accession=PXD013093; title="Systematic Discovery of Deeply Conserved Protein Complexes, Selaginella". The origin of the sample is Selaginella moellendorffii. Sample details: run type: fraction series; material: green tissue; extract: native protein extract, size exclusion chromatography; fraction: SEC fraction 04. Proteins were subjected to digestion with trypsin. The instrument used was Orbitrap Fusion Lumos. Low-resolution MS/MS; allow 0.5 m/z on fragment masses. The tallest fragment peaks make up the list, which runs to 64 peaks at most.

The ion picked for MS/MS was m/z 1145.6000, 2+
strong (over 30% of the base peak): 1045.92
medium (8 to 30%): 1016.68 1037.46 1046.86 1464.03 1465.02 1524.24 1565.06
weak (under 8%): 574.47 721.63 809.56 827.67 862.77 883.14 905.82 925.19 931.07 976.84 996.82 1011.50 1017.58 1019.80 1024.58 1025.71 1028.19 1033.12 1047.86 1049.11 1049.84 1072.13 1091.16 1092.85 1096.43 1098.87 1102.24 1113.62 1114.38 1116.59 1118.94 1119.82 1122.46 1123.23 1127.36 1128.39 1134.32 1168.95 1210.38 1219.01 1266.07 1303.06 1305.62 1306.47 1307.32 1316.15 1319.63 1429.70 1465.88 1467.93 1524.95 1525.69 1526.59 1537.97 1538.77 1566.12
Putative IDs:
  TVPNNSLTPTFAAAALFVDNAR (prob. 0.99)
Calculated monoisotopic mass: 2289.1753 Da; Precursor error: +4.4 ppm; Share of listed intensity explained: 45%; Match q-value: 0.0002; Precursor neutral mass: 2289.185 Da
Ions assigned: 574.47 y5, 721.63 y6, 809.56 b8-18, 827.67 b8, 905.82 y8, 976.84 y9, 1025.71 b10, 1045.92 y20^2, 1118.94 y11, 1119.82 y11 iso1, 1464.03 y14, 1465.02 y14 iso1, 1565.06 y15, 1566.12 y15 iso1